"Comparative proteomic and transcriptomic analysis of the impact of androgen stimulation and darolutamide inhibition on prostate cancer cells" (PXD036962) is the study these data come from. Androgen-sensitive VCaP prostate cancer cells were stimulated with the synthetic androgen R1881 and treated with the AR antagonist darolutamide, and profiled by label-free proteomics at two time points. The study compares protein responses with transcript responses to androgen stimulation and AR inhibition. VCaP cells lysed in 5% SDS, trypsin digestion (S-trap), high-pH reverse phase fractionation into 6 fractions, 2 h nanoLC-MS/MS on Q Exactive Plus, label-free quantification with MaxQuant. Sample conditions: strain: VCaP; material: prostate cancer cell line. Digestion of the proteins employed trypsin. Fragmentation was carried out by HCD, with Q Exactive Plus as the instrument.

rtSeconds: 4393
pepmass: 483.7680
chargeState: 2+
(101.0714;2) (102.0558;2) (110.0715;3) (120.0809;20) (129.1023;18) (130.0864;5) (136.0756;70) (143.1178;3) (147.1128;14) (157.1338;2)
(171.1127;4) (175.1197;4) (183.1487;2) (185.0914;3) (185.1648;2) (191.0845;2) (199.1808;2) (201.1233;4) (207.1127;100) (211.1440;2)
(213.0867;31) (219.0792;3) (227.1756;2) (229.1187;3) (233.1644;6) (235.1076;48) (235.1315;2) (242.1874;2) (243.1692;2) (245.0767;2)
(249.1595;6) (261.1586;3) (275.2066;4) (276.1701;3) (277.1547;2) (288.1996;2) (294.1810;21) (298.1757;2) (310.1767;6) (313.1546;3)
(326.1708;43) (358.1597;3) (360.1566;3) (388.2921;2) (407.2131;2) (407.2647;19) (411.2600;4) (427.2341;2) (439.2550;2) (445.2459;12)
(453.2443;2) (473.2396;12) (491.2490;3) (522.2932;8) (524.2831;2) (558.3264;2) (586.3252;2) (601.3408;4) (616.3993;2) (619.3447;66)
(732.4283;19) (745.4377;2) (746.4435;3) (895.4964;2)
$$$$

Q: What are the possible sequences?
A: AYIPDLFK
Estimated probability: 0.99

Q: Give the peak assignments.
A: 120.0809 is F immonium; 129.1023 is y1-H2O; 130.0864 is y1-NH3; 136.0756 is Y immonium; 147.1128 is y1; 183.1487 is internal-IP-CO; 185.0914 is internal-PD-CO; 201.1233 is internal-DL-CO; 207.1127 is a2; 211.1440 is internal-IP; 213.0867 is internal-PD; 229.1187 is internal-DL; 233.1644 is internal-LF-CO; 235.1076 is b2; 261.1586 is internal-LF; 276.1701 is y2-H2O; 277.1547 is y2-NH3; 294.1810 is y2; 310.1767 is y5++; 326.1708 is internal-IPD; 407.2647 is y3; 427.2341 is b4-H2O; 439.2550 is internal-IPDL; 445.2459 is b4; 473.2396 is internal-PDLF; 522.2932 is y4; 619.3447 is y5; 732.4283 is y6; 895.4964 is y7

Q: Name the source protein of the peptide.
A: Chromodomain-helicase-DNA-binding protein 6 (CHD6, Q8TD26), residues 1962 to 1969.

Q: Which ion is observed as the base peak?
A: You are looking at a2 at m/z 207.1127, which corresponds to the first 2 residues (AY), charge 1+, minus CO.

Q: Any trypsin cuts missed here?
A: No site was missed.

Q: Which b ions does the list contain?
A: b2 and b4.